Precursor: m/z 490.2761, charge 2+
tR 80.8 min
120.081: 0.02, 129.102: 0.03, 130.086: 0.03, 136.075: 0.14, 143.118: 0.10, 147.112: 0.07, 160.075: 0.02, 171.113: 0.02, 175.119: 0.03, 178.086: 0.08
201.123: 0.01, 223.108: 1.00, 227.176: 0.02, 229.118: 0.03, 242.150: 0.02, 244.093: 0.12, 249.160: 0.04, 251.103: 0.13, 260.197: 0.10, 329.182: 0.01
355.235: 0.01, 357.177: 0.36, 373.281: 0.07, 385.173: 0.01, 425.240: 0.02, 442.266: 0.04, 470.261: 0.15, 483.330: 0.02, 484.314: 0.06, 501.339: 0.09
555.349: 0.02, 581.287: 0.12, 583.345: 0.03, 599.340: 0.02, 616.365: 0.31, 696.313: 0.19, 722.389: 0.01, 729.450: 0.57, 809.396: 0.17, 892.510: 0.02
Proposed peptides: {"SYIDQLLK": "99%"}
Mods: none
Chemical formula: C45H74N10O14
Monoisotopic mass: 978.5386 Da
Bonds covered: 7 of 7
Protein match: Tektin (g.24846, A0A1B6GLH9)
Location: 249-256
Measured neutral mass: 978.538 Da
Fragment ions:
a2	223.108
y6	729.450
int. IDQ	357.177
y5	616.365
int. IDQL	470.261
imm Y	136.075
b2	251.103
int. DQ	244.093
y2	260.197
y4	501.339
y3	373.281
y1	147.112
y4-NH3	484.314
y1-H2O	129.102
y1-NH3	130.086
int. ID	229.118
y7	892.510
y4-H2O	483.330
int. QL	242.150
int. LL	227.176
y5-NH3	599.340
int. QLL	355.235
int. ID-CO	201.123

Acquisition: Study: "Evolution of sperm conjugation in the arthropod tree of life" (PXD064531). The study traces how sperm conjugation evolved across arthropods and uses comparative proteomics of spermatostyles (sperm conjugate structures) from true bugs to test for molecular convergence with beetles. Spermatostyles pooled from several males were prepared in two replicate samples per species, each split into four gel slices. Conditions of this sample: organism: Cuerna striata; material: spermatostyles (pooled from several males); extract: SDS-PAGE gel slice, in-gel tryptic digest; fraction: gel slice 2. Protease used: trypsin. Data were collected on Orbitrap Fusion Lumos.